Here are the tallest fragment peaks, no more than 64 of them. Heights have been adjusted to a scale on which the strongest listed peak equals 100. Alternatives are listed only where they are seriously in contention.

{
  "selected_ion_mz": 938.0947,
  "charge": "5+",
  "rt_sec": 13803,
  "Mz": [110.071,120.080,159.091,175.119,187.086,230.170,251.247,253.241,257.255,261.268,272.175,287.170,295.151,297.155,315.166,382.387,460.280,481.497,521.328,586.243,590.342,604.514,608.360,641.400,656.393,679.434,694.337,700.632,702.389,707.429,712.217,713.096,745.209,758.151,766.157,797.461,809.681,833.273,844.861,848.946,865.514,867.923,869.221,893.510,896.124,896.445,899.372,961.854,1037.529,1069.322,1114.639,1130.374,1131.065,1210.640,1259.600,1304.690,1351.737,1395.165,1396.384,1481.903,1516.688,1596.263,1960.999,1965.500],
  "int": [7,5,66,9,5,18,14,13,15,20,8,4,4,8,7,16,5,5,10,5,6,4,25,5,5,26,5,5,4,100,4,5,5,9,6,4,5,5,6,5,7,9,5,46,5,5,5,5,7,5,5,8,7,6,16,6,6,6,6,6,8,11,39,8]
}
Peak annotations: 110.071 Imm-H, 120.080 Imm-F, 159.091 Imm-W, 175.119 y1, 230.170 intact tag, 295.151 y2-NH3, 315.166 int(IGGS), 521.328 b2, 590.342 b3-H2O, 608.360 b3, 679.434 a4, 707.429 b4, 865.514 a5, 893.510 b5, 1037.529 y16 2+, 1259.600 y11, 1516.688 y13, 1960.999 y15
Peptide call: K(+229.16)YSVWIGGSILASLSTFQQMWISK(+229.16)QEYDESGPSIVHR - likely, 70%; (+229.16)-KYSVWIGGSILASLSTFQQMWISK(+229.16)QEYDESGPSIVHR - unlikely, 20%
The doubt is over which residue is modified.
Observed mass: 4685.437 Da

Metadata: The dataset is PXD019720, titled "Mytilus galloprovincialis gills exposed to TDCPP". Taxon: Mytilus galloprovincialis. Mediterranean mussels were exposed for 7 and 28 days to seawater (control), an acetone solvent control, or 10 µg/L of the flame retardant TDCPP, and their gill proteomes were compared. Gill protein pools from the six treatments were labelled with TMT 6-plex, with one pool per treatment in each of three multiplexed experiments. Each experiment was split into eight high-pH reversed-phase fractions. Conditions of this sample: run type: fraction series; material: gills; mixed conditions: control, solvent control (acetone) and TDCPP 10 µg/L at 7 and 28 days; extract: high pH reversed-phase peptide fraction; fraction: fraction 8. The proteins were cleaved with trypsin. These spectra were measured on LTQ Orbitrap Elite.